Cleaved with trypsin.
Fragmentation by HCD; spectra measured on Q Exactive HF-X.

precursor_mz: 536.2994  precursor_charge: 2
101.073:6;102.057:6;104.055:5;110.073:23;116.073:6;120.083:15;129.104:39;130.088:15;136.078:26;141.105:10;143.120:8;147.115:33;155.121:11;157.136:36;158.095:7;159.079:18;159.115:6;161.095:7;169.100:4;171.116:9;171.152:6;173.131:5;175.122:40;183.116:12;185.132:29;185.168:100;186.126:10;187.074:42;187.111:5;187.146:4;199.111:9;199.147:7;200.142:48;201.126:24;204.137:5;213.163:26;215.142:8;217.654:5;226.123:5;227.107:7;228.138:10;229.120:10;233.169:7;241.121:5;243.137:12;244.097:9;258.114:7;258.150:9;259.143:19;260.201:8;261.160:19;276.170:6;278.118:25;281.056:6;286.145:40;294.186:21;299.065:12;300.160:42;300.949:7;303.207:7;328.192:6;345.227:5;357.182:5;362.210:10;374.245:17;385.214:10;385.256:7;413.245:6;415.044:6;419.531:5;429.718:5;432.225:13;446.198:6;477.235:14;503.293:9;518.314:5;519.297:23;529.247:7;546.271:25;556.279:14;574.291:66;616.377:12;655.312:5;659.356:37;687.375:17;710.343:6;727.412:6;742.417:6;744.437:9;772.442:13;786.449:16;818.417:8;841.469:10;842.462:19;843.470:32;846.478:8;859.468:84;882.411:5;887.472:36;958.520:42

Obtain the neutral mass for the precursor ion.
Multiplying (m/z − 1.00728) by 2 gives a neutral mass of 1070.584 Da.

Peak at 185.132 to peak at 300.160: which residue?
The gap equals 115.028 and corresponds to aspartate (D), which has a residue mass of 115.027.

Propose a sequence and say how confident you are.
IADILNGNNK
Estimated probability: 99%

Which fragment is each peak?
147.115: y1; 261.160: y2; 432.225: y4; 546.271: y5; 659.356: y6; 772.442: y7; 887.472: y8; 185.132: b2; 300.160: b3; 413.245: b4; 129.104: y1-H2O; 130.088: y1-NH3; 529.247: y5-NH3; 157.136: a2
Looks chimeric with: IVDQLEAGVK, charge 2, m/z 536.31; its peaks: 213.163: b2; 303.207: y3; 328.192: b3; 374.245: y4; 503.293: y5; 616.377: y6; 744.437: y7; 859.468: y8